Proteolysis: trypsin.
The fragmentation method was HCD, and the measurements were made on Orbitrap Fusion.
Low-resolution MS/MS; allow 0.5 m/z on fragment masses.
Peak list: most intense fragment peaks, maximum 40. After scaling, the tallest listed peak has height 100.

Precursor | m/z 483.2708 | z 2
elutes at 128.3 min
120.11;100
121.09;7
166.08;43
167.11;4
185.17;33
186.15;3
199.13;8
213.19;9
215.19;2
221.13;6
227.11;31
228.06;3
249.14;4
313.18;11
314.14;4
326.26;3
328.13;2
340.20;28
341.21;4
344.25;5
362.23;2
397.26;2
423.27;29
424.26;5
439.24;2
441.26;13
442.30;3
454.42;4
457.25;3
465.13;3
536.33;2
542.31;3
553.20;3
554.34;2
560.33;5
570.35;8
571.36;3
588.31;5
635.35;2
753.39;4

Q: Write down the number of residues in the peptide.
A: The peptide has 8 residues.

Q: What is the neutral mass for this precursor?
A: The m/z less the proton mass (1.00728), all multiplied by 2, is 964.527 Da.

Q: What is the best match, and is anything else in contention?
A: {"IVPELTFF": "highly likely, 95%"}

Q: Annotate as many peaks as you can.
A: F immonium at 120.11 | y1 at 166.08 | a2 at 185.17 | b2 at 213.19 | y2 at 313.18 | b4 at 439.24 | b6-18 at 635.35 | y6 at 753.39

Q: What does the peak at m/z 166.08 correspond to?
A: m/z: 166.08 | Ion: y1 | Description: the last residue (F), charge 1+

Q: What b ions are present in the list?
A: b2 and b4.

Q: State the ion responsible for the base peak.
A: The ion at m/z 120.11 is F immonium, corresponding to the immonium ion of phenylalanine.